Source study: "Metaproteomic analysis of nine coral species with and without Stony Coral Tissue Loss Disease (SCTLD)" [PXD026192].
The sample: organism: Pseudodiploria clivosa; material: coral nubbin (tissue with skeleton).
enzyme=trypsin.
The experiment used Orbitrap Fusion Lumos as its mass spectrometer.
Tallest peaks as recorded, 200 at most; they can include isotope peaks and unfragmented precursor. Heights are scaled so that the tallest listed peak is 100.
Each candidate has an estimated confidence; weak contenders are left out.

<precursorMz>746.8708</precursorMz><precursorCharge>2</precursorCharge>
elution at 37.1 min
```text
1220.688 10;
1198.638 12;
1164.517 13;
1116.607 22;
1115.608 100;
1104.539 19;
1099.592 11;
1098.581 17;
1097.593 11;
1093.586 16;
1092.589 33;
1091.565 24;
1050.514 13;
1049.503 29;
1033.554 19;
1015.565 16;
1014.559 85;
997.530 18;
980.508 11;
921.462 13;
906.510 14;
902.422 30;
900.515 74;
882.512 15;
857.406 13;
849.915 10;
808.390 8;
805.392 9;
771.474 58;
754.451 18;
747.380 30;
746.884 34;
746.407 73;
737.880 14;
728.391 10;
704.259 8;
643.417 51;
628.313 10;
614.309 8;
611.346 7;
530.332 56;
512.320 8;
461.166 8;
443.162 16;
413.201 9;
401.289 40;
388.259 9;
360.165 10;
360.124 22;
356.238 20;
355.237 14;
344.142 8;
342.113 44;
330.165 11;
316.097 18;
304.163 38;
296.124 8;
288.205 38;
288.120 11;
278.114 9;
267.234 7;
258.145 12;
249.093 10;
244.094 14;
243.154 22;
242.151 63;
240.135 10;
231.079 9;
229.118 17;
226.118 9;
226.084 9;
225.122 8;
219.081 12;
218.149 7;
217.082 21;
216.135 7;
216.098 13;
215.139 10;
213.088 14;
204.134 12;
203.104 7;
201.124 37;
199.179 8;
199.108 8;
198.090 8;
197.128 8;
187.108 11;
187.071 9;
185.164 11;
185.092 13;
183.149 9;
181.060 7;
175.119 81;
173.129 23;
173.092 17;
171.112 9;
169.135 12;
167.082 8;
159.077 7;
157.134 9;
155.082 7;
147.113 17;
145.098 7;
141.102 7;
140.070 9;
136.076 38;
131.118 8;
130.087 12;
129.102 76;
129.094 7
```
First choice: ETM(+15.99)TNEQLEIIR - very strong
Modified residues: oxidation on M3 | Intensity explained: 37% | Residues the ladder does not order: E1-M3
Identified fragments:
175.119 → y1+
288.205 → y2+
401.289 → y3+
530.332 → y4+
643.417 → y5+
771.474 → y6+
900.515 → y7+
1014.559 → y8+
1115.608 → y9+
512.320 → y4-H2O+
754.451 → y6-NH3+
882.512 → y7-H2O+
997.530 → y8-NH3+
1097.593 → y9-H2O+
1098.581 → y9-NH3+
1198.638 → y10-CH4SO+
213.088 → b2-H2O+
360.124 → b3-H2O+
461.166 → b4-H2O+
704.259 → b6-H2O+
203.104 → a2+
1015.565 → y8+ isotope
1099.592 → y9-NH3+ isotope
1116.607 → y9+ isotope